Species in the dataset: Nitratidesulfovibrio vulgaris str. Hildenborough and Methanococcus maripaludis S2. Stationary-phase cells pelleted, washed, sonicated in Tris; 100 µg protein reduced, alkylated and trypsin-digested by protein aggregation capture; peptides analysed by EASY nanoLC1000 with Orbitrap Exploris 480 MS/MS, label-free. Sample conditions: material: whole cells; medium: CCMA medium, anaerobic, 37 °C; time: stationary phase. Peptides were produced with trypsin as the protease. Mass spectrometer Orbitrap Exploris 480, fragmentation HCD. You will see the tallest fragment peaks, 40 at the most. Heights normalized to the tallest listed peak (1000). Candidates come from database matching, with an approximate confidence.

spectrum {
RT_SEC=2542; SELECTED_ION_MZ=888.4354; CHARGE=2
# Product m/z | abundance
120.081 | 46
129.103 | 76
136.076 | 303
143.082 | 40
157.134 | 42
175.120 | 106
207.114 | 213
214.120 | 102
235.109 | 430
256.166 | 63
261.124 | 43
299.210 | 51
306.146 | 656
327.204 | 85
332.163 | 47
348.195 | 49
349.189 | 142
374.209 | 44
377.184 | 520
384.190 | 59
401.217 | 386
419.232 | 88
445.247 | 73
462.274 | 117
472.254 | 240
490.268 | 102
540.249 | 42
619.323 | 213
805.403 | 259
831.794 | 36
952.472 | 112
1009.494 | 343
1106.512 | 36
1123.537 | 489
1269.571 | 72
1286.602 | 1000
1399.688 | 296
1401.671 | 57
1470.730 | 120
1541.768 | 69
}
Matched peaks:
175.120	y1
401.217	y3
472.254	y4
619.323	y5
805.403	y6
952.472	y7
1009.494	y8
1123.537	y9
1286.602	y10
1399.688	y11
1470.730	y12
1541.768	y13
235.109	b2
306.146	b3
377.184	b4
490.268	b5
384.190	y3-NH3
1106.512	y9-NH3
1269.571	y10-NH3
207.114	a2
349.189	a4
462.274	a5
143.082	int. AA
214.120	int. AAA
256.166	int. AAI
327.204	int. AAAI
348.195	int. AIY
419.232	int. AAIY
120.081	imm(F)
136.076	imm(Y)
ID: YAAAIYNGFWFAPER, probability 0.99
PTMs: none | Chemical formula: C87H114N20O21 | Calculated mass: 1774.8467 Da | Precursor error: +5.4 ppm | Intensity explained: 93% | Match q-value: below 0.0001 | Precursor neutral mass: 1774.856 Da | Order not shown by the fragments: Y1-A2, P13-E14